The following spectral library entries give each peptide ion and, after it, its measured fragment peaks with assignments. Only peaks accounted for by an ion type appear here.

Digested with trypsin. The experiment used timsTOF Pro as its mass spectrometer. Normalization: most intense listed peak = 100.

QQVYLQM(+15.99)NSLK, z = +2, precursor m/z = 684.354
1111.577;61% = y9
1047.584;28% = y9-CH4SO
1012.514;71% = y8
948.516;55% = y8-CH4SO
849.448;100% = y7
832.419;27% = y7-NH3
785.452;51% = y7-CH4SO
736.368;90% = y6
672.365;42% = y6-CH4SO
611.320;24% = y10-H2O^2+
608.309;34% = y5
519.254;12% = b4
502.236;20% = b4-NH3
501.244;23% = b4-H2O
461.273;33% = y4
444.250;18% = y4-NH3
443.262;9% = y4-H2O
425.225;9% = y7^2+
339.169;46% = b3-NH3
338.181;8% = b3-H2O
257.123;15% = b2
How sure: 0.99

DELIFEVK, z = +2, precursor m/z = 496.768
635.380;26% = y5
522.290;100% = y4
375.221;14% = y3
357.212;92% = y3-H2O
246.179;29% = y2
245.076;38% = b2
How sure: 0.99

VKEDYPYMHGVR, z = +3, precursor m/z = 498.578
1022.487;16% = y8
859.422;100% = y7
762.368;98% = y6
745.344;14% = y6-NH3
599.307;85% = y5
536.233;16% = int. KEDY
511.746;5% = y8^2+
468.269;44% = y4
465.558;7% = y11^3+
451.241;15% = y4-NH3
430.213;6% = y7^2+
331.208;34% = y3
269.106;11% = int. MH
How sure: 0.99